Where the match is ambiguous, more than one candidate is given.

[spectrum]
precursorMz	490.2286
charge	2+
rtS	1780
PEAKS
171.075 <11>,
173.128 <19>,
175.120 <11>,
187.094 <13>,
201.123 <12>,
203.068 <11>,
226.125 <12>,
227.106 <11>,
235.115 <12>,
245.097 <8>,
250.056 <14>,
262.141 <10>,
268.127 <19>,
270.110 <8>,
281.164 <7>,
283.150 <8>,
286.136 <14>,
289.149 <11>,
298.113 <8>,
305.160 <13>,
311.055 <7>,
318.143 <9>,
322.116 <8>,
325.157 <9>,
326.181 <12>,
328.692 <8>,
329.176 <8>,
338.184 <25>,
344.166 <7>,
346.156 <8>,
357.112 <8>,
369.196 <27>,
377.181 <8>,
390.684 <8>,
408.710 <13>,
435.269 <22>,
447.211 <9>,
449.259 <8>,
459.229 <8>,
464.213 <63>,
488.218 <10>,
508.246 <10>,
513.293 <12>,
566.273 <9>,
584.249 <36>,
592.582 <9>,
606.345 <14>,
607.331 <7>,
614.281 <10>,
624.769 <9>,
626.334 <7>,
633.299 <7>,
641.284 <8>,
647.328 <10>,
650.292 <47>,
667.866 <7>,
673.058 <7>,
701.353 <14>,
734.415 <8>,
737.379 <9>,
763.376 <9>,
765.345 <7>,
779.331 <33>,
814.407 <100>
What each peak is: 173.128 [a2], 175.120 [y1], 201.123 [b2], 377.181 [y3], 464.213 [y4], 650.292 [y5], 779.331 [y6]
Peptide: SLEWSSDR
Probability correct: 98%
PTMs: none | Molecular formula: C41H62N12O16 | Error: +2.0 ppm | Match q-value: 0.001 | From protein: Laminin subunit gamma-1 (Lamc1, P02468) | Taxon: Mus musculus | Precursor neutral mass: 978.443 Da | Order taken from the database: S1-L2, S6-D7

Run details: Origin (species): Mus musculus. Peptides were generated by digestion with trypsin. The spectra were recorded on impact II.